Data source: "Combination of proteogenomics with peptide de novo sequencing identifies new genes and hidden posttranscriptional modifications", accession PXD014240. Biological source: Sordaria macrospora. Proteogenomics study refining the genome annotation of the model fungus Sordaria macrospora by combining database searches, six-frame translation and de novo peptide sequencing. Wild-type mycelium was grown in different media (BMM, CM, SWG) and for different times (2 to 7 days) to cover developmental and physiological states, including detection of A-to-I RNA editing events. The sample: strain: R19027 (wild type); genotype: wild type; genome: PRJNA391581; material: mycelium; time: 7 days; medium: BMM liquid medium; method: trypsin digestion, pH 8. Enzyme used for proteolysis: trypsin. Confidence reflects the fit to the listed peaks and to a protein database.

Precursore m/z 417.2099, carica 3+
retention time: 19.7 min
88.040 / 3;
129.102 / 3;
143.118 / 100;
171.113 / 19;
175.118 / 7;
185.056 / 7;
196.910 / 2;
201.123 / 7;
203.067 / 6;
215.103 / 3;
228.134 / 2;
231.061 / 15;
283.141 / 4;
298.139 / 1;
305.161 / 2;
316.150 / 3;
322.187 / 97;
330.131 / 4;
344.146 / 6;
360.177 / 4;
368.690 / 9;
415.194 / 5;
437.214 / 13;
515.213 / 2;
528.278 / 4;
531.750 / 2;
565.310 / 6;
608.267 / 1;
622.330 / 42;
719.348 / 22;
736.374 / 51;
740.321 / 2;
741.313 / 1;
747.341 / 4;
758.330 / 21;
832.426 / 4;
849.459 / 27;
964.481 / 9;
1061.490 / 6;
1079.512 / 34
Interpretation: AVDDLNGKDFR
Match confidence: firm, 99%
Other candidates: none
Modified residues: none
Molecular formula: C53H84N16O19
Error: -1.6 ppm
Intensity explained: 88%
Backbone bonds with an ion: 9 of 10
Source protein: Polyadenylate-binding protein (SMACR_03445, A0A8S8ZXM2)
Protein's organism: Sordaria macrospora
Observed mass: 1248.608 Da
Order taken from the database: A1-V2
Peak labels: [(88.040, "D immonium"), (143.118, "a2+"), (171.113, "b2+"), (175.118, "y1+"), (203.067, "internal-DD-CO"), (215.103, "internal-VD"), (228.134, "internal-LN"), (231.061, "internal-DD"), (305.161, "y2-NH3+"), (322.187, "y2+"), (330.131, "internal-VDD"), (344.146, "internal-DDL"), (360.177, "y6-NH3++"), (368.690, "y6++"), (415.194, "internal-NGKD"), (437.214, "y3+"), (531.750, "y9-NH3++"), (565.310, "y4+"), (622.330, "y5+"), (719.348, "y6-NH3+"), (736.374, "y6+"), (832.426, "y7-NH3+"), (849.459, "y7+"), (964.481, "y8+"), (1079.512, "y9+")]